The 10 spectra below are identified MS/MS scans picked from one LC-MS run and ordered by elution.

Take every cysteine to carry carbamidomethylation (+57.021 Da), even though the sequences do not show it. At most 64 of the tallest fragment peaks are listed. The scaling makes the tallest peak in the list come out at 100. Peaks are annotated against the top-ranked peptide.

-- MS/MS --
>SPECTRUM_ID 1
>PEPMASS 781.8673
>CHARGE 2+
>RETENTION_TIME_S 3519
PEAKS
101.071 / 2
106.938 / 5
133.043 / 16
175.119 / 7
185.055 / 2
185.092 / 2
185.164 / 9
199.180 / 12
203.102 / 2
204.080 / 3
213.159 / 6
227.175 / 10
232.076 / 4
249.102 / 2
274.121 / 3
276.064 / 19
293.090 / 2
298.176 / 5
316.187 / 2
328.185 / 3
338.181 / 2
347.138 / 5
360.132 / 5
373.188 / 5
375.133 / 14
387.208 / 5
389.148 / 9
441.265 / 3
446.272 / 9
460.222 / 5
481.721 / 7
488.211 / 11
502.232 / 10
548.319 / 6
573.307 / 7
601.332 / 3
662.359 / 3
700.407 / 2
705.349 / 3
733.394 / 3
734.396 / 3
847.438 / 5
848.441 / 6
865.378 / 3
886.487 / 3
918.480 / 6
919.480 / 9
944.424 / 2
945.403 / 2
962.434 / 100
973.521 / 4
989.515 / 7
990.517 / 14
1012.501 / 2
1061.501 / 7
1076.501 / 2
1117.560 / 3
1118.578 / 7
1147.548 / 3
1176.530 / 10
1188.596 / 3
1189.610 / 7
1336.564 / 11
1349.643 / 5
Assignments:
- imm C(cam), 133.043
- y1, 175.119
- a2, 199.180
- b2, 227.175
- int LC, 274.121
- int CD, 276.064
- int CDV, 375.133
- b3, 387.208
- int LCD, 389.148
- y4, 446.272
- y9^2+, 481.721
- b4, 502.232
- y7, 705.349
- y8, 865.378
- y9-H2O, 944.424
- y9, 962.434
- y10, 1061.501
- y11, 1176.530
- y12, 1336.564
Match: ILCDVPCSGDGTIR (almost certain)
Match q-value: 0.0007 | Residues the ladder does not order: S8-D10, G11-I13
Probable co-eluting peptide: LVCAQAANANPLYR, 2+, precursor 780.90. Ions: b2 213.159, y2 338.181, b3 373.188, y4 548.319, y5 662.359, y6 733.394, y7 847.438, y8 918.480, y9 989.515

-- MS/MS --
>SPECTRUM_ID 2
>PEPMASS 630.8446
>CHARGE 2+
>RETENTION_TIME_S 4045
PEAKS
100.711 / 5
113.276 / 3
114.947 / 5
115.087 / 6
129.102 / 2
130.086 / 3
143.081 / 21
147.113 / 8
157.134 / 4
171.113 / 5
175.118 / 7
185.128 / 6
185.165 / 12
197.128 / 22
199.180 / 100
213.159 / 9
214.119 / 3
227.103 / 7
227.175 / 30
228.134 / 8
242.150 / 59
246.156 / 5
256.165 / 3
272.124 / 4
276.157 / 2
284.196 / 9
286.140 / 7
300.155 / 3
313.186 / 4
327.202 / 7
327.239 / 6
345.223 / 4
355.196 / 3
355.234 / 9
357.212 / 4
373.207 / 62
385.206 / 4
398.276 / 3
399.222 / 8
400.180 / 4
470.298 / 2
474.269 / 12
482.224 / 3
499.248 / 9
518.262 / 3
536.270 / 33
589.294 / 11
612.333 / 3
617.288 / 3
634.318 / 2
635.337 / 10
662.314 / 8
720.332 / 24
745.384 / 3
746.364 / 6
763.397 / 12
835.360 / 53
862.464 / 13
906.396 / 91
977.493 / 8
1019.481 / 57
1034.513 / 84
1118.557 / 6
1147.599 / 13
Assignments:
- y1-H2O, 129.102
- y1-NH3, 130.086
- y1, 147.113
- int LG, 171.113
- a2, 199.180
- int PE, 227.103
- b2, 227.175
- int VQ, 228.134
- int GDV, 272.124
- y2, 276.157
- b3, 284.196
- int LGD, 286.140
- int VQV, 327.202
- y3-H2O, 355.196
- y3, 373.207
- int LGDV, 385.206
- b4, 399.222
- int GDVQ, 400.180
- y4-H2O, 518.262
- y4, 536.270
- y5, 635.337
- y6-H2O, 745.384
- y6-NH3, 746.364
- y6, 763.397
- y7, 862.464
- y8, 977.493
- y9, 1034.513
- y10, 1147.599
Match: LLGDVQVYPEK (almost certain)
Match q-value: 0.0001 | Residues the ladder does not order: none
Probable co-eluting peptide: AAVLADMDEVAR, 2+, precursor 630.82. Ions: b2 143.081, y1 175.118, b3 242.150, y2 246.156, y3 345.223, b4 355.234, y4 474.269, y5 589.294, y6 720.332, y7 835.360, y8 906.396, y9 1019.481

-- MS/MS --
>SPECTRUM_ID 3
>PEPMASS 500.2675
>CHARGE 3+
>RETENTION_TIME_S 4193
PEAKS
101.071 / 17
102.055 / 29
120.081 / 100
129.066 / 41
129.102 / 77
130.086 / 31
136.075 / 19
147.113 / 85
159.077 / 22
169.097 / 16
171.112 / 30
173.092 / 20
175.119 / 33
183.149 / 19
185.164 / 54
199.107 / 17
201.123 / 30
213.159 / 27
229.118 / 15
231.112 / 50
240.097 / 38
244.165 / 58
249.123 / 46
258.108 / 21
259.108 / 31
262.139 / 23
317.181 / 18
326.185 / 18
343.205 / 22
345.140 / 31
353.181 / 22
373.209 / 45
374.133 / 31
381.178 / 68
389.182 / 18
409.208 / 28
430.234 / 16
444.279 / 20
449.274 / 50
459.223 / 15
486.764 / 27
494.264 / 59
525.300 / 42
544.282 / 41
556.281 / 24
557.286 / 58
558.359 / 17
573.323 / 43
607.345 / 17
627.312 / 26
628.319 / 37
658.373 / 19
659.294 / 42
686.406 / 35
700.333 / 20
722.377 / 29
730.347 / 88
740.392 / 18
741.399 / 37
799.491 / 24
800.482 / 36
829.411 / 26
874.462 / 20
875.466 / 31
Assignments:
- y1, 175.119
- a2, 185.164
- b2, 213.159
- int AAD, 258.108
- y3-NH3, 326.185
- y3, 343.205
- int SAAD, 345.140
- y4, 430.234
- p-H2O^3+, 494.264
- y5, 544.282
- y11-NH3^2+, 556.281
- b6, 557.286
- y7, 730.347
- y8, 829.411
Match: IVSAADIVADNSPAR (almost certain)
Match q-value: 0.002 | Residues the ladder does not order: I1-V2, S3-D6, A9-D10, P13-A14
Probable co-eluting peptide: EALLESLPK, 2+, precursor 500.29. Ions: y1 147.113, y2 244.165, y4 444.279, y5 573.323, y6 686.406, y7 799.491

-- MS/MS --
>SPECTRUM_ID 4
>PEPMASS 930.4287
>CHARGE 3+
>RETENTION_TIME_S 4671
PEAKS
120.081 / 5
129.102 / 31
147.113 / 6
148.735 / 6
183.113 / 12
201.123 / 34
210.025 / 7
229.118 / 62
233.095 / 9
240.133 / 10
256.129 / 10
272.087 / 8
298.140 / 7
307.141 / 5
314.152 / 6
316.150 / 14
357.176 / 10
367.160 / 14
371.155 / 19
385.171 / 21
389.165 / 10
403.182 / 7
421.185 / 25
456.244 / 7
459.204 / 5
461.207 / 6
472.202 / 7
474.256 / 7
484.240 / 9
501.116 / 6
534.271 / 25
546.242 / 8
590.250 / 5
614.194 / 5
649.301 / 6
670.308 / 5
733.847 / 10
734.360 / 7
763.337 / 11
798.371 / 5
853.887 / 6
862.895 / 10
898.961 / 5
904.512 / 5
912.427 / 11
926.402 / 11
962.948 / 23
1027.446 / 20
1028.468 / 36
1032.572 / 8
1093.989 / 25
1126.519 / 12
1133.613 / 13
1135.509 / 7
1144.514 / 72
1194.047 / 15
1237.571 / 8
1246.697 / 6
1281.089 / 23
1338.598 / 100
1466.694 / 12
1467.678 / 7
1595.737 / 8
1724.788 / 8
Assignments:
- y1-H2O, 129.102
- y1, 147.113
- a2, 201.123
- b2, 229.118
- int TM, 233.095
- b3-H2O, 298.140
- y2, 307.141
- b3, 316.150
- b4-H2O, 385.171
- int DSSV, 389.165
- b4, 403.182
- y4, 421.185
- int MTVE, 461.207
- b5-H2O, 484.240
- y5, 534.271
- y6, 649.301
- y13^2+, 733.847
- y7, 763.337
- y14^2+, 798.371
- y15-H2O^2+, 853.887
- y15^2+, 862.895
- y16^2+, 912.427
- y8, 926.402
- y17^2+, 962.948
- y9, 1027.446
- y18^2+, 1028.468
- y19^2+, 1093.989
- y10, 1126.519
- y20-H2O^2+, 1135.509
- y20^2+, 1144.514
- y21^2+, 1194.047
- y22^2+, 1237.571
- y23^2+, 1281.089
- y12, 1338.598
- y13, 1466.694
- y14, 1595.737
- y15, 1724.788
Match: IDSSVTMMTVEEKPDVTYNDIGGCK (almost certain)
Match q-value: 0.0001 | Residues the ladder does not order: I1-D2, P14-D15

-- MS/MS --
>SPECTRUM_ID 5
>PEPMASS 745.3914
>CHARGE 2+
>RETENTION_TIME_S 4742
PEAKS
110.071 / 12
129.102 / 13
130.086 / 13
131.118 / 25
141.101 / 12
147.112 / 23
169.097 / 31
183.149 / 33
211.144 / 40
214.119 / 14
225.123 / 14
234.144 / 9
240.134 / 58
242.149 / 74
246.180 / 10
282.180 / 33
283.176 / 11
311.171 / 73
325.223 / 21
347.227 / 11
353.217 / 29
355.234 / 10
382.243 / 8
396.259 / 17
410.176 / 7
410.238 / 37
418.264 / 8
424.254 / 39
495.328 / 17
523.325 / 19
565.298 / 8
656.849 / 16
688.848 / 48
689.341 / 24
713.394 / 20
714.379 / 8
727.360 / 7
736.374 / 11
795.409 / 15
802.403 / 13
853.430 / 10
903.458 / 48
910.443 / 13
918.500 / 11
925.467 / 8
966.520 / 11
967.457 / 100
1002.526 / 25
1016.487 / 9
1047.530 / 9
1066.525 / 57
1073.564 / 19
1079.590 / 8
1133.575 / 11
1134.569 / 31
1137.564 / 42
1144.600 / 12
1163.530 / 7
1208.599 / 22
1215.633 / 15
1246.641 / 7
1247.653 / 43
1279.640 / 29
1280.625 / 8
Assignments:
- y1-H2O, 129.102
- y1-NH3, 130.086
- int PA-CO, 141.101
- y1, 147.112
- int PA, 169.097
- a2, 183.149
- b2, 211.144
- int AAA, 214.119
- int PAA, 240.134
- int AAV, 242.149
- y2, 246.180
- b3, 282.180
- int PAAA, 311.171
- a4, 325.223
- y3, 347.227
- b4, 353.217
- a5, 396.259
- int PAAAV, 410.238
- y4, 418.264
- b5, 424.254
- a6, 495.328
- b6, 523.325
- y5, 565.298
- y14-CH4SO^2+, 656.849
- y14^2+, 688.848
- p-CH4SO^2+, 713.394
- p-H2O^2+, 736.374
- y7, 795.409
- y9-CH4SO, 903.458
- y8, 910.443
- b10, 925.467
- y9, 967.457
- y10-CH4SO, 1002.526
- y10, 1066.525
- y11-CH4SO, 1073.564
- y11, 1137.564
- y12-CH4SO, 1144.600
- y12, 1208.599
- y13-CH4SO, 1215.633
- y13, 1279.640
Match: LPAAAVGDMVM[Oxidation]ATVK (highly likely)
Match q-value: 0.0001 | Residues the ladder does not order: M9-V10

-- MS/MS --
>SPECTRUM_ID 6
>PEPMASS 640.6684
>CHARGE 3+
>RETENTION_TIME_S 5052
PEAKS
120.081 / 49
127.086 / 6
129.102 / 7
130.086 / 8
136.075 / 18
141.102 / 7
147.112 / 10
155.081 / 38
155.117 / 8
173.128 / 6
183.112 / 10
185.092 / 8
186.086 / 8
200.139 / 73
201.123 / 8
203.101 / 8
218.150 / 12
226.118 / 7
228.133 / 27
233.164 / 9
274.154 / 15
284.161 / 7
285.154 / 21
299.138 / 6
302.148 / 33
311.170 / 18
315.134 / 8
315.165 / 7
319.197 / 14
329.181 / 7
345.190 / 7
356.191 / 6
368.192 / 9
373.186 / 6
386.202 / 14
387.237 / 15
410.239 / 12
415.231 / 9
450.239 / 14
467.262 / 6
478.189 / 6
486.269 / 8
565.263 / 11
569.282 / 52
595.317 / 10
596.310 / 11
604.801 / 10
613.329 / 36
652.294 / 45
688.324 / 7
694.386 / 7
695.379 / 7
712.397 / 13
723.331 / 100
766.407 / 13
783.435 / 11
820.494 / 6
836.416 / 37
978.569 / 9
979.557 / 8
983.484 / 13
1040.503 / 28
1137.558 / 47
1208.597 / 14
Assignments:
- imm F, 120.081
- int PG-CO, 127.086
- y1-H2O, 129.102
- y1-NH3, 130.086
- y1, 147.112
- int PG, 155.081
- int NA, 186.086
- a2, 200.139
- y2-NH3, 201.123
- y2, 218.150
- int APG, 226.118
- b2, 228.133
- int VNA, 285.154
- int PGF, 302.148
- b3-H2O, 311.170
- int TVN, 315.165
- y3, 319.197
- b3, 329.181
- int NAVA, 356.191
- int APGF, 373.186
- int TVNA, 386.202
- b4-H2O, 410.239
- int PGFI, 415.231
- y4, 450.239
- int PGFIA, 486.269
- y5, 565.263
- y11^2+, 569.282
- b6-H2O, 595.317
- y12^2+, 604.801
- b6, 613.329
- y6, 652.294
- b7-H2O, 694.386
- b7, 712.397
- y7, 723.331
- b8-NH3, 766.407
- b8, 783.435
- y8, 836.416
- y9, 983.484
- y10, 1040.503
- y11, 1137.558
- y12, 1208.597
Match: NITVNAVAPGFIASDMTAK (almost certain)
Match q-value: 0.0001 | Residues the ladder does not order: N1-I2, V4-A6

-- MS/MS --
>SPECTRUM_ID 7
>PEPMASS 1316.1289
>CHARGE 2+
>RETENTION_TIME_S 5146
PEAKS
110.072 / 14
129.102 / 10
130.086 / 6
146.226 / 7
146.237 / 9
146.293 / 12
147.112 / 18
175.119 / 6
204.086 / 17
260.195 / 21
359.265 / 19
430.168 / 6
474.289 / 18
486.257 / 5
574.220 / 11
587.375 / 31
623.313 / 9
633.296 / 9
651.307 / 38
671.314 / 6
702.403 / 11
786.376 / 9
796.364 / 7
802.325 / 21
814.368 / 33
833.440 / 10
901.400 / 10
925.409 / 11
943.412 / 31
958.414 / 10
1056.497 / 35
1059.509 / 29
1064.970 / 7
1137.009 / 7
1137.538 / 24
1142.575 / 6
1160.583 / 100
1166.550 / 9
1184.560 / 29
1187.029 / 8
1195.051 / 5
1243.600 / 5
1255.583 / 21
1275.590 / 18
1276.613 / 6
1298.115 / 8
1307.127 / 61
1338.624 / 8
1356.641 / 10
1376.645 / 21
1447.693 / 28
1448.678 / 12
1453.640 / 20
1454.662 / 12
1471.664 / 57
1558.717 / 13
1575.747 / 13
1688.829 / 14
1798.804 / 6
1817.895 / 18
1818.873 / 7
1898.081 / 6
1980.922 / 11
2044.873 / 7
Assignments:
- imm H, 110.072
- y1-H2O, 129.102
- y1-NH3, 130.086
- y1, 147.112
- y2, 260.195
- y3, 359.265
- int HYE, 430.168
- y4, 474.289
- int PTEMD, 574.220
- y5, 587.375
- a6, 623.313
- b6-H2O, 633.296
- b6, 651.307
- y6, 702.403
- a7, 786.376
- b7-H2O, 796.364
- b7, 814.368
- y7, 833.440
- b8-H2O, 925.409
- b8, 943.412
- b9, 1056.497
- y18^2+, 1059.509
- b20^2+, 1137.009
- y20^2+, 1137.538
- y10-H2O, 1142.575
- y10, 1160.583
- b10-H2O, 1166.550
- b10, 1184.560
- y21^2+, 1195.051
- b11, 1255.583
- y11, 1275.590
- p-H2O^2+, 1307.127
- b12-H2O, 1338.624
- b12, 1356.641
- y12, 1376.645
- y13, 1447.693
- b13-H2O, 1453.640
- b13-NH3, 1454.662
- b13, 1471.664
- y14-NH3, 1558.717
- y14, 1575.747
- y15, 1688.829
- b16, 1798.804
- y16, 1817.895
- y17, 1980.922
- b18, 2044.873
Match: ELDGVHYELQATDPTEMDLDVIK (almost certain)
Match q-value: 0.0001 | Residues the ladder does not order: E1-L2, G4-V5, P14-E16

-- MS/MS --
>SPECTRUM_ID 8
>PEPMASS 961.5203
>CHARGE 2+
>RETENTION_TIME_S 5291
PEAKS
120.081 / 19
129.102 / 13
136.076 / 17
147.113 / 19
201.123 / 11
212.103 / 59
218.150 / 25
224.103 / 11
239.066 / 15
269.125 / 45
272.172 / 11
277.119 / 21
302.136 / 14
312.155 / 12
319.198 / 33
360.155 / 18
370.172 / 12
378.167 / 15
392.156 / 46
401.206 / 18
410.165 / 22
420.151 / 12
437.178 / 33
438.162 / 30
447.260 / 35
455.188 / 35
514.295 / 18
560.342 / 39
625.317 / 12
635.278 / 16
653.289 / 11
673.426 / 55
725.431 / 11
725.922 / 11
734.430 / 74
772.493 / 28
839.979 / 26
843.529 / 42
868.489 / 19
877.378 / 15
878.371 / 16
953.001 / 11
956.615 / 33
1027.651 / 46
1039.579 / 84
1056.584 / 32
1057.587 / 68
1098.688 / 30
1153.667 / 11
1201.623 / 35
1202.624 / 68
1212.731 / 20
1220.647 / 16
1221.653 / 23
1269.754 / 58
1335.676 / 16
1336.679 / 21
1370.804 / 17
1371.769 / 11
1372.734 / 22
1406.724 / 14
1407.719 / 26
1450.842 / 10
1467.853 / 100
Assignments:
- y1-H2O, 129.102
- y1, 147.113
- y2-NH3, 201.123
- int PN, 212.103
- y2, 218.150
- int GPN, 269.125
- y3, 319.198
- int NPTG, 370.172
- b5-H2O, 437.178
- b5-NH3, 438.162
- y4, 447.260
- b5, 455.188
- y5, 560.342
- b7-H2O, 635.278
- b7, 653.289
- y6, 673.426
- y15-H2O^2+, 725.431
- y15-NH3^2+, 725.922
- y15^2+, 734.430
- y7, 772.493
- y17^2+, 839.979
- y8, 843.529
- y18^2+, 868.489
- b10-H2O, 877.378
- b10-NH3, 878.371
- p-NH3^2+, 953.001
- y9, 956.615
- y10, 1027.651
- y11, 1098.688
- y12, 1212.731
- y13, 1269.754
- y14, 1370.804
- y15, 1467.853
Match: EGGPNPTGNAALAVLLQTAK (almost certain)
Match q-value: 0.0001 | Residues the ladder does not order: E1-G2, P4-N5

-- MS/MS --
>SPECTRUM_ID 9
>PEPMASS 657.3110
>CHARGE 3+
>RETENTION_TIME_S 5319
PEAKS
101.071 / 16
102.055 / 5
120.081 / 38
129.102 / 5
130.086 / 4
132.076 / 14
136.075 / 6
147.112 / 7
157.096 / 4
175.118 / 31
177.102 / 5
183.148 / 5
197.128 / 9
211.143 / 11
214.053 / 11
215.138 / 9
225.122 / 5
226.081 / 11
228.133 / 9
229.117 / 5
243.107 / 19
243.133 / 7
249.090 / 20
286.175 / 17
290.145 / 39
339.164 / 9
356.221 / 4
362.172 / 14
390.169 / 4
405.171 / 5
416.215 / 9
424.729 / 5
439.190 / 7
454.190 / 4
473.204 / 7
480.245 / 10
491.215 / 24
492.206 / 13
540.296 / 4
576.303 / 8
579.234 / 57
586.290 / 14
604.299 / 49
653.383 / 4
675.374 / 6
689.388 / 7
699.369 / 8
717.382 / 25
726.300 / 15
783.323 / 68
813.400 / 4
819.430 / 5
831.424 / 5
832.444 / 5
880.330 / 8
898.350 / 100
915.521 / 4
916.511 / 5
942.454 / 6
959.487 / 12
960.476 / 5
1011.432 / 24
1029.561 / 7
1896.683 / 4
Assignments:
- imm Q, 101.071
- imm E, 102.055
- imm F, 120.081
- y1, 175.118
- int LE-CO, 215.138
- int LE-H2O, 225.122
- int LN, 228.133
- int LD, 229.117
- int NQ, 243.107
- int LE, 243.133
- b2, 249.090
- y2, 290.145
- b3, 362.172
- int M[Oxidation]LE, 390.169
- y3, 405.171
- b4-H2O, 473.204
- b4, 491.215
- y4, 492.206
- a5, 576.303
- y5, 579.234
- b5-H2O, 586.290
- b5, 604.299
- b6-CH4SO, 653.383
- a6, 689.388
- b6-H2O, 699.369
- b6, 717.382
- y6, 726.300
- y7, 783.323
- b7, 831.424
- y8, 898.350
- b8-NH3, 942.454
- b8, 959.487
- y9, 1011.432
Match: TM[Oxidation]LELLNQLDGFSSDDR (almost certain)
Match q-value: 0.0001 | Residues the ladder does not order: T1-M2

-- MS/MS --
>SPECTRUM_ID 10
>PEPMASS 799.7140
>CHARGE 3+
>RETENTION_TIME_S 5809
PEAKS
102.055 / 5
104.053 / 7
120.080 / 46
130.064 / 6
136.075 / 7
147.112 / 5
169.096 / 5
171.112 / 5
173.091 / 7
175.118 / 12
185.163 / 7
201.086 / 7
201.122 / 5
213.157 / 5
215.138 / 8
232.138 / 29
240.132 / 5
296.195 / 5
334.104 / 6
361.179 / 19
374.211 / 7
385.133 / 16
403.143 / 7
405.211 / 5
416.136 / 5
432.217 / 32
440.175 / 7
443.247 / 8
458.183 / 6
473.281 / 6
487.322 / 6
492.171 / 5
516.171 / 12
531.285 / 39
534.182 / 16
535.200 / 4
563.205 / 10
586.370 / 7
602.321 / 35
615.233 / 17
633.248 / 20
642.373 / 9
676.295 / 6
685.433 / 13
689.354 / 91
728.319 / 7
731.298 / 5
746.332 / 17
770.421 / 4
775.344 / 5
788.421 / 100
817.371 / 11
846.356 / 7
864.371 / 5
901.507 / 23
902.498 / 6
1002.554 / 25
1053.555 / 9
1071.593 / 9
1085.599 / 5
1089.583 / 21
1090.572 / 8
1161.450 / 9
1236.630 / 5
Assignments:
- a1, 102.055
- imm M, 104.053
- imm F, 120.080
- int AV, 171.112
- a2, 173.091
- y1, 175.118
- int VL-CO, 185.163
- b2, 201.086
- int VL, 213.157
- int TI, 215.138
- y2, 232.138
- int SDM, 334.104
- y3, 361.179
- b4-H2O, 385.133
- b4, 403.143
- int ADDN, 416.136
- y4, 432.217
- int DDNF, 492.171
- b5-H2O, 516.171
- y5, 531.285
- b5, 534.182
- y6, 602.321
- b6, 633.248
- y7, 689.354
- b7-H2O, 728.319
- b7, 746.332
- y8, 788.421
- b8, 817.371
- y9, 901.507
- y10, 1002.554
- y11, 1089.583
Match: EASDMVLADDNFSTIVSAVAEGR (almost certain)
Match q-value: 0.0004 | Residues the ladder does not order: E1-A2, S3-D4, D9-F12

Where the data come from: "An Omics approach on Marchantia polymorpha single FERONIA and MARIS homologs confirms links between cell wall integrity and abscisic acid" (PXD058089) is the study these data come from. Sample: Marchantia polymorpha. Recorded for this sample: run type: fraction series; material: thallus with rhizoids; pooled conditions: Tak-1, Tak-2, Mpfer-1, Mpmri-1; extract: strong cation exchange fractionation; fraction: SCX fraction 5. Proteolysis: trypsin. Setup: Q Exactive Plus, HCD.